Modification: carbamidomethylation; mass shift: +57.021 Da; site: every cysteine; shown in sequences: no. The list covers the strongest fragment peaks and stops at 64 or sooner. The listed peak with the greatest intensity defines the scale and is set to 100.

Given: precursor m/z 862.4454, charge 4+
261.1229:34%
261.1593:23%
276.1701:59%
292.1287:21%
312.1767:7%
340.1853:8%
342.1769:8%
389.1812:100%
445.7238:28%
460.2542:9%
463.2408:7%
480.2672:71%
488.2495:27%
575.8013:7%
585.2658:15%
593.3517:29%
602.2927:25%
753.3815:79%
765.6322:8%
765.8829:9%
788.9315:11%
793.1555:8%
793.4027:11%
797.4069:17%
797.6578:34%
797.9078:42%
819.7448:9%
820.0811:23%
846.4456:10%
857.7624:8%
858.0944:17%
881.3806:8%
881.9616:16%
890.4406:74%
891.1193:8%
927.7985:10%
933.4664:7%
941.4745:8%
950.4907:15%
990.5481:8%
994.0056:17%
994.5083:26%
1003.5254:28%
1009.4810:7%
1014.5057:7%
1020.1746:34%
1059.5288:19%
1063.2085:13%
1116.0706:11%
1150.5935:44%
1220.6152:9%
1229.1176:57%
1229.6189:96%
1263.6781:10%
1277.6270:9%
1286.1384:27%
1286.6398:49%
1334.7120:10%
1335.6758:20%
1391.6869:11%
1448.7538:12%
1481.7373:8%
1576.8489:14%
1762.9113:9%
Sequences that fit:
#1 IFKPYQVNPELMSHADKNAIFLHCLPAHR (99%)
Chemical formula: C157H240N44O40S2
Theoretical neutral mass: 3445.7540 Da
Precursor error: -0.4 ppm
Intensity explained: 90%
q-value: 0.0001
Protein: Ornithine carbamoyltransferase (argF, B5Y9F2)
Species: Coprothermobacter proteolyticus
Order not fixed by the main ion series: I1-F2, P4-Y5, P9-E10, P26-A27, H28-R29
Annotation:
ion	m/z
internal PY	261.1229
b2	261.1593
internal FK	276.1701
internal YQ	292.1287
y2	312.1767
internal PEL	340.1853
internal QVN	342.1769
internal PYQ	389.1812
y7²⁺	445.7238
y4-NH3	463.2408
y4	480.2672
internal PYQV	488.2495
y9²⁺	575.8013
y5	593.3517
internal PYQVN	602.2927
y6	753.3815
b13-NH3²⁺	765.8829
y13²⁺	788.9315
y27⁴⁺	797.4069
y27⁴⁺ isotope	797.6578
y27⁴⁺ 2nd isotope	797.9078
y21³⁺	819.7448
y21³⁺ isotope	820.0811
y14²⁺	846.4456
y22³⁺	857.7624
y22³⁺ isotope	858.0944
y15²⁺	881.9616
y7	890.4406
y24³⁺	933.4664
y16²⁺	950.4907
b8	990.5481
y17²⁺	994.0056
y17²⁺ isotope	994.5083
y8	1003.5254
y26³⁺	1020.1746
y18²⁺	1059.5288
y19²⁺	1116.0706
y9	1150.5935
y21²⁺	1229.1176
y21²⁺ isotope	1229.6189
y10	1263.6781
y22-NH3²⁺	1277.6270
y22²⁺	1286.1384
y22²⁺ isotope	1286.6398
y11	1334.7120
y23²⁺	1335.6758
y12	1448.7538
y13	1576.8489
y15	1762.9113

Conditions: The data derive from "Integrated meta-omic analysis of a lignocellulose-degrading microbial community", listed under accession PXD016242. Sample conditions: organism: SEM1b microbial consortium (Ruminiclostridium thermocellum, Coprothermobacter proteolyticus, Methanothermobacter thermautotrophicus and others); material: cells from culture; medium: spruce cellulose medium; time: 13 h. Protein cleavage by trypsin. The measurements used Q Exactive as the mass spectrometer and HCD for fragmentation.